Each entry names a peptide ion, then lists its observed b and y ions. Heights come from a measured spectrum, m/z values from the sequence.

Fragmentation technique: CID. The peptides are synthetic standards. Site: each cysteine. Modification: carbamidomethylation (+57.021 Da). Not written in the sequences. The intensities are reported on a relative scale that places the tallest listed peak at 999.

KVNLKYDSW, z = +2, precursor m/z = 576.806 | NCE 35
[
moz=1024.510; i=719; assignment=y(8)
moz=948.515; i=356; assignment=b(8)
moz=925.441; i=999; assignment=y(7)
moz=861.483; i=620; assignment=b(7)
moz=811.398; i=241; assignment=y(6)
moz=746.456; i=191; assignment=b(6)
moz=698.314; i=456; assignment=y(5)
moz=583.393; i=203; assignment=b(5)
moz=570.219; i=21; assignment=y(4)
moz=474.761; i=296; assignment=b(8)²⁺
moz=463.224; i=15; assignment=y(7)²⁺
moz=455.298; i=259; assignment=b(4)
moz=431.245; i=158; assignment=b(7)²⁺
moz=407.156; i=65; assignment=y(3)
moz=406.203; i=16; assignment=y(6)²⁺
moz=342.214; i=61; assignment=b(3)
moz=292.200; i=541; assignment=b(5)²⁺
moz=292.129; i=541; assignment=y(2)
moz=228.171; i=127; assignment=b(2)
moz=228.152; i=127; assignment=b(4)²⁺
moz=205.097; i=295; assignment=y(1)
]

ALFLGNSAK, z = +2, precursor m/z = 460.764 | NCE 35
[
moz=849.483; i=3; assignment=y(8)
moz=774.414; i=14; assignment=b(8)
moz=736.399; i=999; assignment=y(7)
moz=703.377; i=5; assignment=b(7)
moz=616.345; i=10; assignment=b(6)
moz=589.330; i=376; assignment=y(6)
moz=502.302; i=24; assignment=b(5)
moz=476.246; i=684; assignment=y(5)
moz=445.281; i=327; assignment=b(4)
moz=425.245; i=27; assignment=y(8)²⁺
moz=419.225; i=39; assignment=y(4)
moz=368.703; i=503; assignment=y(7)²⁺
moz=332.197; i=276; assignment=b(3)
moz=305.182; i=17; assignment=y(3)
moz=295.169; i=1; assignment=y(6)²⁺
moz=218.150; i=11; assignment=y(2)
moz=185.128; i=231; assignment=b(2)
moz=147.113; i=11; assignment=y(1)
]

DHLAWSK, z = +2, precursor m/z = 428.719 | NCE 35
[
moz=741.404; i=4; assignment=y(6)
moz=710.326; i=123; assignment=b(6)
moz=623.294; i=34; assignment=b(5)
moz=604.345; i=447; assignment=y(5)
moz=491.261; i=296; assignment=y(4)
moz=437.214; i=53; assignment=b(4)
moz=420.224; i=999; assignment=y(3)
moz=371.206; i=506; assignment=y(6)²⁺
moz=366.177; i=168; assignment=b(3)
moz=312.150; i=21; assignment=b(5)²⁺
moz=302.676; i=18; assignment=y(5)²⁺
moz=253.093; i=391; assignment=b(2)
moz=246.134; i=22; assignment=y(4)²⁺
moz=234.145; i=48; assignment=y(2)
moz=219.111; i=8; assignment=b(4)²⁺
moz=147.113; i=87; assignment=y(1)
]

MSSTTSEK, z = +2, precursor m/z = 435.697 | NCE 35
[
moz=739.347; i=860; assignment=y(7)
moz=724.282; i=999; assignment=b(7)
moz=652.315; i=809; assignment=y(6)
moz=595.239; i=117; assignment=b(6)
moz=565.283; i=92; assignment=y(5)
moz=508.207; i=16; assignment=b(5)
moz=464.235; i=155; assignment=y(4)
moz=407.159; i=578; assignment=b(4)
moz=370.177; i=131; assignment=y(7)²⁺
moz=363.187; i=32; assignment=y(3)
moz=326.661; i=48; assignment=y(6)²⁺
moz=306.112; i=83; assignment=b(3)
moz=283.145; i=46; assignment=y(5)²⁺
moz=276.155; i=63; assignment=y(2)
moz=219.080; i=277; assignment=b(2)
moz=147.113; i=251; assignment=y(1)
]